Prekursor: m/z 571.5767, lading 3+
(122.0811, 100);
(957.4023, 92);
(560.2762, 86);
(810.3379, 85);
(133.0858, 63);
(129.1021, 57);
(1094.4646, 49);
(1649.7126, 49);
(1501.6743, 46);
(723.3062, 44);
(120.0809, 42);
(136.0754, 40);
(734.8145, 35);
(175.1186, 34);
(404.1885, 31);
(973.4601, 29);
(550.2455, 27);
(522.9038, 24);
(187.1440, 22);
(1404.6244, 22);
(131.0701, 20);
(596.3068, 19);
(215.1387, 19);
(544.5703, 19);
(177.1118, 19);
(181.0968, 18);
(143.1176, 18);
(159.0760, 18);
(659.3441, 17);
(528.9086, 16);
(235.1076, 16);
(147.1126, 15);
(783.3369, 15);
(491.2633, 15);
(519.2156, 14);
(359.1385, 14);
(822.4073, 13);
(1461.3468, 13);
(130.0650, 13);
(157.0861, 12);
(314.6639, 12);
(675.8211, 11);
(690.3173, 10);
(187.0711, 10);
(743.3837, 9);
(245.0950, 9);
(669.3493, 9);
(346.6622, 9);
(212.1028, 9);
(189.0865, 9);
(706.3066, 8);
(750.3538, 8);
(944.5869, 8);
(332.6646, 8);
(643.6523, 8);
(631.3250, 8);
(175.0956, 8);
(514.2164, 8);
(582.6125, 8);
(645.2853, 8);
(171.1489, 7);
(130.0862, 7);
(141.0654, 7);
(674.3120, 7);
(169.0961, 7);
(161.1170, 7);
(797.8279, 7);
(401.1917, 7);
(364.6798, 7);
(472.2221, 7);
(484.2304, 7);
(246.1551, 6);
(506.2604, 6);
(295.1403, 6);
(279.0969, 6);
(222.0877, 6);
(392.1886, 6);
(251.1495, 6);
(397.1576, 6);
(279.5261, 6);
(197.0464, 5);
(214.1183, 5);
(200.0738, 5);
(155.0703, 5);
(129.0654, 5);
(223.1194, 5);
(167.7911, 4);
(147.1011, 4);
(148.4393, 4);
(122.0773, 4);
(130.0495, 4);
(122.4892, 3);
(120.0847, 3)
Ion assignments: {"y1": 175.1186, "y3": 404.1885, "y4": 519.2156, "y6": 723.3062, "y7": 810.3379, "y8": 957.4023, "y9": 1094.4646, "y12²⁺": 706.3066, "y13²⁺": 734.8145, "y14²⁺": 783.3369, "b2": 245.0950, "b4": 359.1385, "y7-NH3²⁺": 397.1576, "y12-CH4SO²⁺": 674.3120, "y13-CH4SO": 1404.6244, "y14-CH4SO": 1501.6743, "b2-CH4SO": 181.0968, "b4-CH4SO": 295.1403, "precursor-CH4SO³⁺": 550.2455, "int. PGG": 212.1028, "int. PGGM[+15.9949]I": 472.2221, "imm F": 120.0809}
Candidates, best first: {"M[+15.9949]PGGM[+15.9949]IHFSGFDNDR": "confident, 98%"}
Mass error: -0.0 ppm
Share of listed intensity explained: 37%
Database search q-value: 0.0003
Species: Homo sapiens
Order taken from the database: M5-I6, G10-F11, N13-D14

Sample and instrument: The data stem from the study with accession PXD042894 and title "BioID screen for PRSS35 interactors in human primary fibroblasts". Taxonomy: Homo sapiens. Sample conditions: strain: primary fibroblasts; material: cells; genotype: doxycycline-inducible PRSS35-BirA-HA; treatment: doxycycline + biotin; dose: 20 ng/ml doxycycline, 50 uM biotin; time: 16 h pre-treatment then 24 h with biotin; extract: streptavidin pull-down of biotinylated proteins. Protease used: trypsin. Spectrometer: Q Exactive HF.